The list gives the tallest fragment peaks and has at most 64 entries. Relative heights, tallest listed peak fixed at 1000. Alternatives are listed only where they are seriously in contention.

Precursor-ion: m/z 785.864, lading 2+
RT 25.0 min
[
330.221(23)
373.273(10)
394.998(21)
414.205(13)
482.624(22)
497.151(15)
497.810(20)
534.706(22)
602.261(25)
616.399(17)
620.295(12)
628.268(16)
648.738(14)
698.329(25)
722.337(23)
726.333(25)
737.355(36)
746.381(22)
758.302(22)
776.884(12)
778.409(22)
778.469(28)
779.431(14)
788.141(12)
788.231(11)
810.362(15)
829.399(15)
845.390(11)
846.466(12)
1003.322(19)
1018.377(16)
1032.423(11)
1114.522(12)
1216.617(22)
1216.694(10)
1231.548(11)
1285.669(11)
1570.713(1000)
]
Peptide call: ANSPTMDKLLADS(+79.97)K 60%; other 40%
Observed mass: 1569.713 Da
Peak identities: b6 602.26; b12-H2O^2 620.30; y6 726.33; b8 845.39; precursor 1570.71

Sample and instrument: The analysed material came from Homo sapiens. Experimental condition: strain: HEK293T; material: cell lysate; extract: TiO2 phosphopeptide enrichment. Cleaved with trypsin.